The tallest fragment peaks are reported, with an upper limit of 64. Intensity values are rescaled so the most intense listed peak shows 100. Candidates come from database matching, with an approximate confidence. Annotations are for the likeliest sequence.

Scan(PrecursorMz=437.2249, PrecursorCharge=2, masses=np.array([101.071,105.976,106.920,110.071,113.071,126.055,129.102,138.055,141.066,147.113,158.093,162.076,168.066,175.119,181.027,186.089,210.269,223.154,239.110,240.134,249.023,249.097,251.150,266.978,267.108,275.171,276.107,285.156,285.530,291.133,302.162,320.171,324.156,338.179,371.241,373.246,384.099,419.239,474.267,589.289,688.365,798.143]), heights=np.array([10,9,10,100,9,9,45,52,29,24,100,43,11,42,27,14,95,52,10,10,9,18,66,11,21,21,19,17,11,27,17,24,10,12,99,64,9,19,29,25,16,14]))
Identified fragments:
147.113: y1 +K
275.171: y2 +Q
474.267: y4 +AQ
589.289: y5 +D
688.365: y6 +V
186.089: b2 +NA
285.156: b3 +V
129.102: y1-18
158.093: a2
101.071: imm(Q)
Sequences that fit:
1. NAVDAQQK	confident, 99%
Molecular formula: C35H60N12O14 | Calculated mass: 872.4352 Da | Precursor mass error: +0.1 ppm | Bonds covered: 5 of 7 | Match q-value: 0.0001 | Protein match: Uncharacterized protein YaaN (yaaN, P37535) | Taxon: Bacillus subtilis | Measured neutral mass: 872.435 Da | Order taken from the database: N1-A2, A5-Q6

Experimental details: The sample comes from Bacillus subtilis subsp. subtilis str. 168. Recorded for this sample: strain: 168. Enzymatic digestion was performed using trypsin. The spectra were recorded on Q Exactive.